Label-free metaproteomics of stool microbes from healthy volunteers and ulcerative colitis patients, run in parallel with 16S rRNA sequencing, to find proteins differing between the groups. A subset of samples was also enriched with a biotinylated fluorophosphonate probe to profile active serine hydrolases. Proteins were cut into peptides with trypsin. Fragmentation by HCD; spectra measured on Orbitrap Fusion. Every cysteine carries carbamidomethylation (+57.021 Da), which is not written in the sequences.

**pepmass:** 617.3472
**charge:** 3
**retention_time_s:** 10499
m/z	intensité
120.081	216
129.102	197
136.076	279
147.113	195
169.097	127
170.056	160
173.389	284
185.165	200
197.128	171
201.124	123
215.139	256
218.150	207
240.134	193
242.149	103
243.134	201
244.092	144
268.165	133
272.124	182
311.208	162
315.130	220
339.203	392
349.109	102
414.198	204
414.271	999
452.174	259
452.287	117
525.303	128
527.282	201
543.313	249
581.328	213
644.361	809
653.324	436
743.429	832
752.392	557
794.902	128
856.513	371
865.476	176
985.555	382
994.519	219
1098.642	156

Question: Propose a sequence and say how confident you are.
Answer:
1. VGDAAPAAVIELVTEPVAK (confident)

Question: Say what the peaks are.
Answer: 147.113 [y1] | 218.150 [y2] | 414.271 [y4] | 543.313 [y5] | 644.361 [y6] | 743.429 [y7] | 856.513 [y8] | 985.555 [y9] | 1098.642 [y10] | 272.124 [b3] | 414.198 [b5] | 653.324 [b8] | 752.392 [b9] | 865.476 [b10] | 994.519 [b11] | 201.124 [y2-NH3] | 525.303 [y5-H2O] | 129.102 [a2] | 169.097 [AP internal] | 197.128 [PV internal] | 215.139 [IE-CO internal] | 240.134 [AAP internal] | 242.149 [AAV internal] | 243.134 [IE internal] | 244.092 [GDA internal] | 268.165 [PVA internal] | 315.130 [GDAA internal] | 339.203 [PAAV internal] | 452.287 [PAAVI internal] | 581.328 [PAAVIE internal]

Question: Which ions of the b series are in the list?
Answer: b3, b5, b8, b9, b10 and b11.

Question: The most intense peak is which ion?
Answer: The annotation at m/z 414.271 is y4, which stands for the last 4 residues (PVAK), charge 1+.

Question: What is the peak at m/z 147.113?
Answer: The ion y1 accounts for m/z 147.113: the last residue (K), charge 1+.